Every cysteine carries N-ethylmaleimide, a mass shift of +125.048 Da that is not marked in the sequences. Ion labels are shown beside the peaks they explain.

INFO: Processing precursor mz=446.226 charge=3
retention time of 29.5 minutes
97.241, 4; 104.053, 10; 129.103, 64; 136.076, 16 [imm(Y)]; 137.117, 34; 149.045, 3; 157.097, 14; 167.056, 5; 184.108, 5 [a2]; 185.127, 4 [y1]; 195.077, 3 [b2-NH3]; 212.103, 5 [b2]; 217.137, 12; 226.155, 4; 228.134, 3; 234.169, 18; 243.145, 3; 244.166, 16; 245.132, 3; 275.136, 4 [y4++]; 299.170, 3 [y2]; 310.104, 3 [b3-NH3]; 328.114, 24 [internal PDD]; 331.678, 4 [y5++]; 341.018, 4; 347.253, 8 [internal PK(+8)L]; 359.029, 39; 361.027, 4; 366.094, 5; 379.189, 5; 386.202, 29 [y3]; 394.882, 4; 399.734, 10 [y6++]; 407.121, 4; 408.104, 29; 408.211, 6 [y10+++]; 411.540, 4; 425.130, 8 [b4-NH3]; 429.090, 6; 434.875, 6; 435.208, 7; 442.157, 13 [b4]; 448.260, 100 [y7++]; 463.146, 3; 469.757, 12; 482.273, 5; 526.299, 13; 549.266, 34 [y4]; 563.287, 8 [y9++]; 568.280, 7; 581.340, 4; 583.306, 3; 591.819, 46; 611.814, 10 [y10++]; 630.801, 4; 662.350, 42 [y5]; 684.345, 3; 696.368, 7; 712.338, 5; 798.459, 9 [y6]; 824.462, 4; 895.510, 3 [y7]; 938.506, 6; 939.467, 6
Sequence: NPDDPK(+8)LYSNR(+10), probability 99%
Monoisotopic mass: 1335.6538 Da
Bonds covered: 9 of 10
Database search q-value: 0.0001
From protein: Stress-induced-phosphoprotein 1 (Stip1, Q9VPN5)
Measured neutral mass: 1335.656 Da
Stretches of unproven order: none

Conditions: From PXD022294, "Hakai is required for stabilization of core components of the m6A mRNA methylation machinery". The sample originates from Drosophila melanogaster. Sample conditions: strain: S2R+; material: cells; silac mix: Hakai knockdown (heavy) vs lacZ control knockdown (light), forward. The protein sample was treated with trypsin for digestion. The instrument in this experiment was Q Exactive Plus; ions were fragmented by HCD.